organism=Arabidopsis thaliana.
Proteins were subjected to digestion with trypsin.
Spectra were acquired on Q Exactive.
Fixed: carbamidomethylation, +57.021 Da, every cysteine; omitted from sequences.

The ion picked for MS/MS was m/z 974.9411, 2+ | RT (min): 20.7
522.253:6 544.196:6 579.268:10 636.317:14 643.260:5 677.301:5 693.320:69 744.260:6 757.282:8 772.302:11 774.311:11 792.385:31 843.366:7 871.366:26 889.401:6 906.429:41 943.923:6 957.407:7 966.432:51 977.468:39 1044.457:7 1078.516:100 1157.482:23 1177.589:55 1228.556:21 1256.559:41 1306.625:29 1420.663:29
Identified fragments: 522.253 = y5; 579.268 = y6; 693.320 = y8; 792.385 = y9; 906.429 = y10; 977.468 = y11; 1078.516 = y12; 1177.589 = y13; 1306.625 = y14; 1420.663 = y15; 643.260 = b6; 772.302 = b7; 871.366 = b8; 1157.482 = b11; 1256.559 = b12; 889.401 = y10-17; 843.366 = y18-17^2; 966.432 = prec-17^2
Sequences that fit: {"M[Oxidation]VGE[Dehydrated]NNEVTANVGGGSSSNK": 0.85, "something else": 0.15}
PTMs: oxidation on M1 and dehydration on E4 | Elemental formula: C76H125N25O33S | Theoretical neutral mass: 1947.8592 Da | Error: +4.3 ppm | Share of listed intensity explained: 86% | Bonds covered: 10 of 19 | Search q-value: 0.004 | Protein match: Chaperone protein ClpC1, chloroplastic (CLPC1, Q9FI56) | Location: 234-253 | Neutral mass: 1947.868 Da | Residues whose order the peaks leave open: M1-N5, S16-K20